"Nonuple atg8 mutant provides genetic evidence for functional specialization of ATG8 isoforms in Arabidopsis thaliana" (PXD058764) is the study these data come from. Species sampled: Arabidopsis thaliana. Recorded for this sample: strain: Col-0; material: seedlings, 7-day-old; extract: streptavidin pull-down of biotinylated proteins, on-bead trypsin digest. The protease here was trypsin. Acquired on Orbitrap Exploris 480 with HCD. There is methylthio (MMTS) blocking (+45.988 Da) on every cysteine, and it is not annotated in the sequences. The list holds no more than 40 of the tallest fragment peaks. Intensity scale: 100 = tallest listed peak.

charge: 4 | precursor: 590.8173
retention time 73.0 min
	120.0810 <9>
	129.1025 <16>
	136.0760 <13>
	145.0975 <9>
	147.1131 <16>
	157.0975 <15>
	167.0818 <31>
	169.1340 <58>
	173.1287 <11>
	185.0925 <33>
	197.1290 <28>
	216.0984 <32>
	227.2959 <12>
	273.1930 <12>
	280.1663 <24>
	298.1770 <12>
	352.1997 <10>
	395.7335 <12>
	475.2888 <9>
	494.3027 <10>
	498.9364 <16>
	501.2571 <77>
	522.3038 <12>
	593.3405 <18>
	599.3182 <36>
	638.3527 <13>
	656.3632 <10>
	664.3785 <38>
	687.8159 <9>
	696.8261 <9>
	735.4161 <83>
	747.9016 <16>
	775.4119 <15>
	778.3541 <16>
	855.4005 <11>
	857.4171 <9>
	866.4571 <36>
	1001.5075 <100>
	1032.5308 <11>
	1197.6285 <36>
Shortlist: {"ATLVHAAAMPSLPVPEHYSLQK": "99%"}
Mods: none
Mass error: +1.8 ppm
Cleavages seen: 11 of 21
Stretches of unproven order: A1-H5, P10-L12, P13-V14, P15-E16, S19-Q21
Assigned peaks: y1-18 129.1025, imm(Y) 136.0760, a2 145.0975, y1 147.1131, int(PS-28) 157.0975, int(PS-18) 167.0818, int(PV-28) 169.1340, int(PS) 185.0925, int(PV) 197.1290, int(PSL-18) 280.1663, int(PSL) 298.1770, y4 475.2888, y13(3+) 498.9364, y8(2+) 501.2571, b5 522.3038, b6 593.3405, y10(2+) 599.3182, y5 638.3527, b7 664.3785, b8 735.4161, y13(2+) 747.9016, y6 775.4119, b9 866.4571, y8 1001.5075, b11-18 1032.5308, y10 1197.6285